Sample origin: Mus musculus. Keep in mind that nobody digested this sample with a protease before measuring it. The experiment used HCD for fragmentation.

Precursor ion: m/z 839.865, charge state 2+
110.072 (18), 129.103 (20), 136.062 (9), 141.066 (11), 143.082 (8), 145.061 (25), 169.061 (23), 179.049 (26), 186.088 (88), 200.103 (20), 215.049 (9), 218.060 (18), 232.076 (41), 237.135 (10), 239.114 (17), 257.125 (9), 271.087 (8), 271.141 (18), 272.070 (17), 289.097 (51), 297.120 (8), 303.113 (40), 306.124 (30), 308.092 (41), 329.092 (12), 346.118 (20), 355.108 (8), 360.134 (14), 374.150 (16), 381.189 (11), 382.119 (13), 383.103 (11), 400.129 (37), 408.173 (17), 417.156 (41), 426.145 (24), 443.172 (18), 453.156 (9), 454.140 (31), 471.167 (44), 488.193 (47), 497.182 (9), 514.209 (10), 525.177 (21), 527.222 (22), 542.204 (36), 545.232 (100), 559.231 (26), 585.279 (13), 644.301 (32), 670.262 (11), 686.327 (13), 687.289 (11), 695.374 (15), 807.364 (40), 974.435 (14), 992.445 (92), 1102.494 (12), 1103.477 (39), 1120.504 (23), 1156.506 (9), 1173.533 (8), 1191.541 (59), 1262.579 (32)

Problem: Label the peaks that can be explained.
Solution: 408.173 is y5, 545.232 is y6, 644.301 is y7, 807.364 is y8, 992.445 is y10, 1120.504 is y11, 1191.541 is y12, 1262.579 is y13, 186.088 is b2, 289.097 is b3, 417.156 is b4, 488.193 is b5, 559.231 is b6, 687.289 is b7, 145.061 is y2-H2O, 527.222 is y6-H2O, 974.435 is y10-H2O, 1102.494 is y11-H2O, 1103.477 is y11-NH3, 1173.533 is y12-H2O, 169.061 is b2-NH3, 271.087 is b3-H2O, 272.070 is b3-NH3, 400.129 is b4-NH3, 471.167 is b5-NH3, 542.204 is b6-NH3, 670.262 is b7-NH3, 143.082 is int AA, 200.103 is int QA, 218.060 is int NC, 232.076 is int CQ, 237.135 is int VH, 239.114 is int HT, 257.125 is int AQG, 271.141 is int QAA, 303.113 is int CQA, 346.118 is int NCQ, 374.150 is int CQAA, 110.072 is H immonium

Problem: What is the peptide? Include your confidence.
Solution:
1) ANCQAAQGQYVHTGSSG	high

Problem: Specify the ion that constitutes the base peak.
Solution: The identity of the m/z 545.232 peak is y6: the last 6 residues (HTGSSG), charge 1+.

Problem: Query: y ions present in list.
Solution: y5, y6, y7, y8, y10, y11, y12 and y13.

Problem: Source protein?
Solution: Fructose-bisphosphate aldolase B (Aldob, Q91Y97), residues 334 to 350.